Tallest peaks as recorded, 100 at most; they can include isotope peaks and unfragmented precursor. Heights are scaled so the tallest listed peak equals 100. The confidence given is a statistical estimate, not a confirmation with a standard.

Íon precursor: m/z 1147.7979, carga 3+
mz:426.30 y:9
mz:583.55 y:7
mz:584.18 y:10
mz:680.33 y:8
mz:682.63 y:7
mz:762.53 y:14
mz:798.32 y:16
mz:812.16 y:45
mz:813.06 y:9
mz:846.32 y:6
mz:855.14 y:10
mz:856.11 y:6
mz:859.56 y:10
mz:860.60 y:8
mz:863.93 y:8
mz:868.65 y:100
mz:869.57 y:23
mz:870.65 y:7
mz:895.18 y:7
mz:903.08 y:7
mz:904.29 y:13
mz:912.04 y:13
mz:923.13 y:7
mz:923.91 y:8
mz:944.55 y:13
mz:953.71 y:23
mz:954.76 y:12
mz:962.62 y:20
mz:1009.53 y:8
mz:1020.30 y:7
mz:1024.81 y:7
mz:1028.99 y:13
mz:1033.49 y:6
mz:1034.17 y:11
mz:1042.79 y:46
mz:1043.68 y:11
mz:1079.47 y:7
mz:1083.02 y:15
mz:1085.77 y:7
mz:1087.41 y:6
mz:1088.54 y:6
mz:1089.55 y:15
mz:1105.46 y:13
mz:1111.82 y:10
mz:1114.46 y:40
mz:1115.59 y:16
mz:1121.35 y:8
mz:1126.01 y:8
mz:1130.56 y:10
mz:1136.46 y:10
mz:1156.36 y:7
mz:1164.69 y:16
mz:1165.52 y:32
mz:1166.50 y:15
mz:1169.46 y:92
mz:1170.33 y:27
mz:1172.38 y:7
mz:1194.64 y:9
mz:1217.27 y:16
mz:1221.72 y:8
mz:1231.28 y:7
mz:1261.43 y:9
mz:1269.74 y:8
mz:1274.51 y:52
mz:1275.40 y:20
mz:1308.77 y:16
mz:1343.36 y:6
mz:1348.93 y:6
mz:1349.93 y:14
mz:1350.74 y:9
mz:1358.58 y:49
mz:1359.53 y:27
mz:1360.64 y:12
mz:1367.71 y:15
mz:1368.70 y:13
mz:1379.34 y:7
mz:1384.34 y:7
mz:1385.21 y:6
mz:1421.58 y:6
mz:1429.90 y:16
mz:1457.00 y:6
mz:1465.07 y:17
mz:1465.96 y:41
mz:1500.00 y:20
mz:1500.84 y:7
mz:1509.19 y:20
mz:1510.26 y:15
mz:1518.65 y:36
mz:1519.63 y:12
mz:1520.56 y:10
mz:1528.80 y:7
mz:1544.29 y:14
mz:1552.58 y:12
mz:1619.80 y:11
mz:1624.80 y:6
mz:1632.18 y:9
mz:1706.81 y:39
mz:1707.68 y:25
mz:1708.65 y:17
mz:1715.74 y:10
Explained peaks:
| m/z | ion |
|---|---|
| 426.30 | y3 |
| 583.55 | b9(2+) |
| 584.18 | y5 |
| 682.63 | b11(2+) |
| 762.53 | b12(2+) |
| 846.32 | b7 |
| 859.56 | b14-H2O(2+) |
| 868.65 | b14(2+) |
| 895.18 | y7 |
| 903.08 | b15-H2O(2+) |
| 912.04 | b15(2+) |
| 953.71 | b16-H2O(2+) or b23(3+) |
| 962.62 | b16(2+) |
| 1009.53 | b8 |
| 1033.49 | b17-H2O(2+) |
| 1042.79 | b17(2+) |
| 1087.41 | y9-H2O |
| 1105.46 | y9 |
| 1165.52 | b9 |
| 1166.50 | b9 13C |
| 1169.46 | b19(2+) |
| 1217.27 | y20(2+) |
| 1261.43 | y10 |
| 1274.51 | b21(2+) |
| 1349.93 | b22(2+) |
| 1358.58 | y11 |
| 1359.53 | y11 13C |
| 1429.90 | b23(2+) |
| 1465.07 | b24(2+) |
| 1518.65 | y12 |
| 1519.63 | y12 13C |
| 1552.58 | b26(2+) |
| 1619.80 | y13 |
| 1632.18 | b27(2+) |
| 1706.81 | y14 |
| 1707.68 | y14 13C |
Possible peptides:
* VSC(cam)HTTC(cam)YRPTC(cam)VISTC(cam)PRPLC(triox)C(cam)ASSC(cam)C(cam) - 90%
Formula: C133H217N43O48S8; Calculated monoisotopic mass: 3440.3627 Da; Explained intensity: 51%; Stretches of unproven order: V1-C7, P10-T11, V13-I14, P20-L21

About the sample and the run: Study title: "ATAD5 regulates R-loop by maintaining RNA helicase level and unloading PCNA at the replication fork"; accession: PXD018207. The sample under study is from Homo sapiens. Experimental condition: strain: HEK293T; material: nuclear extract; extract: Strep-Tactin pull-down. Proteins were cut into peptides with trypsin. Fragmentation by CID; spectra measured on Orbitrap Fusion Lumos. Fragment masses are of low resolution, good to about 0.5 m/z.